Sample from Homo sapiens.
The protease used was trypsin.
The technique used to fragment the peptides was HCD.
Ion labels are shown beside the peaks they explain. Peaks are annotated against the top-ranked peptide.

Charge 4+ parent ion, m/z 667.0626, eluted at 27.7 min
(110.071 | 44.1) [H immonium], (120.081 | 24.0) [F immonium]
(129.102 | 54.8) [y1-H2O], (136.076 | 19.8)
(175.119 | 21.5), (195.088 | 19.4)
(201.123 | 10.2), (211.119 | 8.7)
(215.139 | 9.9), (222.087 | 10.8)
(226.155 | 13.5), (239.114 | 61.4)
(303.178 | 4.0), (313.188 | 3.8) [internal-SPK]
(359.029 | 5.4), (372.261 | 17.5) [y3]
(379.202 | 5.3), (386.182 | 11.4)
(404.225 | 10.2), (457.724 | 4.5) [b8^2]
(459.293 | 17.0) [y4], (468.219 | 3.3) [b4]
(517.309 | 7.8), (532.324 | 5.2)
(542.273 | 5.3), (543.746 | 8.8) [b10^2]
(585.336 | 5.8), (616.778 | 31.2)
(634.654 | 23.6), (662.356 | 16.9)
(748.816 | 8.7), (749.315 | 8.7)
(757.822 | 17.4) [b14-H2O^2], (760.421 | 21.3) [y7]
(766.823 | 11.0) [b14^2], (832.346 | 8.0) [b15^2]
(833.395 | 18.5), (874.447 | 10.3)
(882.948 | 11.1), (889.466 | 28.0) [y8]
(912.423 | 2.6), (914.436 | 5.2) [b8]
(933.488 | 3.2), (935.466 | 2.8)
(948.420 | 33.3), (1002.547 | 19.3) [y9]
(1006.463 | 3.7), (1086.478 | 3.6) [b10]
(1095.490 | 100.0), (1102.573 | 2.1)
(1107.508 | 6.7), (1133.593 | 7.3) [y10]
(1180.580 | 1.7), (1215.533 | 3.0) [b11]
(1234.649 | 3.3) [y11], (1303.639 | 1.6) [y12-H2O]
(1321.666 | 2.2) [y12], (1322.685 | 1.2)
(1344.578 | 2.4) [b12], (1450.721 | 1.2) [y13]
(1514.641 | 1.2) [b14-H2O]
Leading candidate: SKDHFGLEGDEESTMLEDSVSPKK
Chance of being right: 99%
Modifications: none | Chemical formula: C112H177N29O44S | Bonds covered: 12 of 23 | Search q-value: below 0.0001 | Neutral mass: 2664.221 Da